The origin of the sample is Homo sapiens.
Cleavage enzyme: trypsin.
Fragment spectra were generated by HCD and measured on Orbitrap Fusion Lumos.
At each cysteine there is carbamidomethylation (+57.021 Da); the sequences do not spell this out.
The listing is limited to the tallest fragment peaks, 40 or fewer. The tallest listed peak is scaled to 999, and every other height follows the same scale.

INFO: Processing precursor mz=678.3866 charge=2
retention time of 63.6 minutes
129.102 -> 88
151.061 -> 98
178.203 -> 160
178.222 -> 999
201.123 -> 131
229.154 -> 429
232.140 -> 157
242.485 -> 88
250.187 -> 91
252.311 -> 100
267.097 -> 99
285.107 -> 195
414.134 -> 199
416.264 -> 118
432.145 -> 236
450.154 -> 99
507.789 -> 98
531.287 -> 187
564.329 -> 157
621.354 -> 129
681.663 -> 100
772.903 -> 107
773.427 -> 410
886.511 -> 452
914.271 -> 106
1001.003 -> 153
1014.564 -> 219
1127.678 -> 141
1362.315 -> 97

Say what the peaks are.
232.140,y2 +GR
416.264,y4 +AI
531.287,y5 +D
773.427,y6 +K[GG]
886.511,y7 +I
1014.564,y8 +Q
507.789,y8^2+
564.329,y9^2+ +I
201.123,a2

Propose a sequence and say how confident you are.
1) IDIQIK[GG]DAIGR | 99%

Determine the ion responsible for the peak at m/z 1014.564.
m/z 1014.564 is labelled y8, which refers to the last 8 residues (QIKDAIGR), charge 1+.

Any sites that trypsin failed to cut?
None were missed.

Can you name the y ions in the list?
y2, y4, y5, y6, y7, y8 and y9.

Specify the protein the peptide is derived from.
Threonine--tRNA ligase 1, cytoplasmic (TARS1, P26639), residues 544 to 554.